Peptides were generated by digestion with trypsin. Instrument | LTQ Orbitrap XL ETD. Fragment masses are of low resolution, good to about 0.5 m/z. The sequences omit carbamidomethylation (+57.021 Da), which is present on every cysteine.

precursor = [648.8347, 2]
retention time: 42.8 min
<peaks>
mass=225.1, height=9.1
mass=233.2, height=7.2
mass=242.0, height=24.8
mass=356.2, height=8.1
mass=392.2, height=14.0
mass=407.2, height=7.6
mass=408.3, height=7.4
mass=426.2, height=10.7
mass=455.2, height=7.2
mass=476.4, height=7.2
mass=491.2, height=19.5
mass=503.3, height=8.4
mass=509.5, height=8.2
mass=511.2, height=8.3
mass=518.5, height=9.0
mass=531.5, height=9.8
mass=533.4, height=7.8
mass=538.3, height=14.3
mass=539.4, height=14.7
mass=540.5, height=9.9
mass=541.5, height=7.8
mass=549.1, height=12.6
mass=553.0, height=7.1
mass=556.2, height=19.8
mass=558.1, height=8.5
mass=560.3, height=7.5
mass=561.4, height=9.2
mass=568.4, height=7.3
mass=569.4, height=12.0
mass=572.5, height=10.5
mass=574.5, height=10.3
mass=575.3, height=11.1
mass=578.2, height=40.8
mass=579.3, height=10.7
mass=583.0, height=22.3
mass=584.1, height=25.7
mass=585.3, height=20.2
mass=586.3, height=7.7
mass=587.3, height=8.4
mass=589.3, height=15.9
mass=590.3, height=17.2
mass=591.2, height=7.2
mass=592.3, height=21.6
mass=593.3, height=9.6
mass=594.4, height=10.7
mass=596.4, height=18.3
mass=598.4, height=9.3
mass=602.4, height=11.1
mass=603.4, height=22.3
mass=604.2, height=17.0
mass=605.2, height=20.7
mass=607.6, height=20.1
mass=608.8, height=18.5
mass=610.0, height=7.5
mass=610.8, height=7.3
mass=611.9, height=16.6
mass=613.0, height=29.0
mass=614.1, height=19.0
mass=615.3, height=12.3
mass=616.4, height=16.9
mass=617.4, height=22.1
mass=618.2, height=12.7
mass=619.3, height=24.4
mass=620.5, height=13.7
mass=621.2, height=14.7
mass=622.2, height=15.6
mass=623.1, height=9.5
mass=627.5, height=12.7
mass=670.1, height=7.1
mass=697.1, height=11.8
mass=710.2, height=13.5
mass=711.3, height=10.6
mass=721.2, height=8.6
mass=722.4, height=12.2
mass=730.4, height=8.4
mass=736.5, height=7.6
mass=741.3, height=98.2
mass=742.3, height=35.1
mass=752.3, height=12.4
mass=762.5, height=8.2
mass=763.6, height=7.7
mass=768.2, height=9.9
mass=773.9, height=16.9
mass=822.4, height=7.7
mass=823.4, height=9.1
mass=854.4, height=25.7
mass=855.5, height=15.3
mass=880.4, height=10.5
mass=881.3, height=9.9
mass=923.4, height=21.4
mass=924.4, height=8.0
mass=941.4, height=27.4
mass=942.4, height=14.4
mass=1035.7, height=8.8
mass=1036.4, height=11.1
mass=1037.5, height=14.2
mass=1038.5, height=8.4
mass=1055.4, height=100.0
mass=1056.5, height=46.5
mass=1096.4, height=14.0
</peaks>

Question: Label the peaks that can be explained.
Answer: y3 +NMK = 392.2 | y4 +V = 491.2 | y5 +S = 578.2 | y6 +Y = 741.3 | y7 +L = 854.4 | y8 +S = 941.4 | y9 +N = 1055.4 | b2 +IQ = 242.0 | b3 +N = 356.2 | b5 +SL = 556.2 | y5-H2O = 560.3 | y8-H2O = 923.4 | y9-H2O = 1037.5 | b2-NH3 = 225.1 | b4-NH3 = 426.2 | y5 iso1 = 579.3 | y6 iso1 = 742.3 | y7 iso1 = 855.5 | y8 iso1 = 942.4 | y9-H2O iso1 = 1038.5 | y9 iso1 = 1056.5

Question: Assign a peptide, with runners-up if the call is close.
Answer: IQNSLYSVNMK (99%)

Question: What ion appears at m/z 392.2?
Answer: The m/z 392.2 peak is y3, meaning the last 3 residues (NMK), charge 1+.